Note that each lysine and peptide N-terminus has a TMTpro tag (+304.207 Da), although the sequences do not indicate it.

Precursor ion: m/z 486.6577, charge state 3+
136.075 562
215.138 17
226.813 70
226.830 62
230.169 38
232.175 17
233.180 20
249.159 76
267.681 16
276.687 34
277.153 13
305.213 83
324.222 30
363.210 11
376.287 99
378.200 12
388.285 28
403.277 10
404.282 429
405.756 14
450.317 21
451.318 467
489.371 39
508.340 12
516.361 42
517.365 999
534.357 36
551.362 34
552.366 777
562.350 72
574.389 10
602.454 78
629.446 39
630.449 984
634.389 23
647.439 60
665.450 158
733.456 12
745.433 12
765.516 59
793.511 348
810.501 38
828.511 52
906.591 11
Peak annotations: y(1)+ +K 451.318 | y(2)+ +T 552.366 | y(2)++ 276.687 | y(3)+ +L 665.450 | y(4)+ +Y 828.511 | b(1)+ +V 404.282 | b(2)+ +L 517.365 | b(3)+ +I 630.449 | b(4)+ +Y 793.511 | b(5)+ +L 906.591 | y(2)-H2O+ 534.357 | y(2)-H2O++ 267.681 | y(3)-H2O+ 647.439 | y(3)-H2O++ 324.222 | y(4)-H2O+ 810.501 | y(4)-H2O++ 405.756 | a(1)+ 376.287 | a(2)+ 489.371 | a(3)+ 602.454 | a(4)+ 765.516 | int. LT 215.138 | int. IY-CO 249.159 | int. IY 277.153 | int. YLT 378.200 | immonium Y 136.075 | intact tag 305.213
Likeliest peptide: VLIYLTK, probability 0.99
Chemical formula: C58[13C]14H122N10[15N]4O16
Monoisotopic mass: 1456.9514 Da
Precursor mass error: -0.1 ppm
Share of listed intensity explained: 91%
From protein: Signal transduction protein (Bd1971, Q6MLN6)
Protein's organism: Bdellovibrio bacteriovorus
Measured neutral mass: 1456.951 Da
Order not fixed by the main ion series: none

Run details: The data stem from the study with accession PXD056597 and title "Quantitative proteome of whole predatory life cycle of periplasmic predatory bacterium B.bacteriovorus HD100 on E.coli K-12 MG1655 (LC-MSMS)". Sample organism: Bdellovibrio bacteriovorus HD100. Conditions of this sample: strain: HD100 and K-12 MG1655; material: cell pellet; genotype: wild type; medium: Ca/HEPES buffer. Proteins were proteolysed with trypsin. Spectrometer: Orbitrap Fusion Lumos.